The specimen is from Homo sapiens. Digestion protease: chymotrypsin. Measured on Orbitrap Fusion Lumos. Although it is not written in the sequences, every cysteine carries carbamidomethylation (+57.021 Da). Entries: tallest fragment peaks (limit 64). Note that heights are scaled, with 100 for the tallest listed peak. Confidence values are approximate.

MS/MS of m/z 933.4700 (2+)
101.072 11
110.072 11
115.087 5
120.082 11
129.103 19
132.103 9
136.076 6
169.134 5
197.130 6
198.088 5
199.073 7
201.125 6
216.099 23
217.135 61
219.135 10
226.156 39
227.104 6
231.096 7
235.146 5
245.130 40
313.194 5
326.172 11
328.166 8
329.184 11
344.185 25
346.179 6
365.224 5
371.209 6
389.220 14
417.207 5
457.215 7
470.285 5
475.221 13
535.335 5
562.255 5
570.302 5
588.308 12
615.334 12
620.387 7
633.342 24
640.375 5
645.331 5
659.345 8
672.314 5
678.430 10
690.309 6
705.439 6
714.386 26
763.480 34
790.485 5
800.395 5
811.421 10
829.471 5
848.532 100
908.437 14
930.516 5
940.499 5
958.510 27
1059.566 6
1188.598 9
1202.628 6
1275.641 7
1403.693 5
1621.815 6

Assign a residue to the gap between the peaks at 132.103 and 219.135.
The gap comes to 87.032. The residue that fits is serine (S), residue mass 87.032.

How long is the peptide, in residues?
Residue count: 16.

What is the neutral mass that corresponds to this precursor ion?
Take the m/z, subtract 1.00728, multiply what remains by 2, and you get 1864.925 Da.

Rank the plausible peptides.
PFPKYPVEPFTESQSL (very high)

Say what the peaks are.
132.10,y1 +L
219.14,y2 +S
908.44,y8
1621.82,y14
811.42,y14++
245.13,b2 +PF
470.29,b4 +PK
633.34,b5 +Y
829.47,b7 +PV
958.51,b8 +E
1202.63,b10 +PF
201.13,y2-H2O
329.18,y3-H2O
417.21,y4-NH3
615.33,b5-H2O
940.50,b8-H2O
217.14,a2
930.52,a8
326.17,int PVE
328.17,int PFT-H2O
346.18,int PFT
389.22,int PKY
475.22,int EPFT
562.26,int PFTES
570.30,int PVEPF
690.31,int PFTESQ
714.39,int PKYPVE
101.07,immonium Q
120.08,immonium F
136.08,immonium Y

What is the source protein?
Beta-casein (CSN2, P02666, Bos taurus), residues 125 to 140.

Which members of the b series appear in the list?
b2, b4, b5, b7, b8 and b10.

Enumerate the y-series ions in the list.
y1, y2, y8 and y14.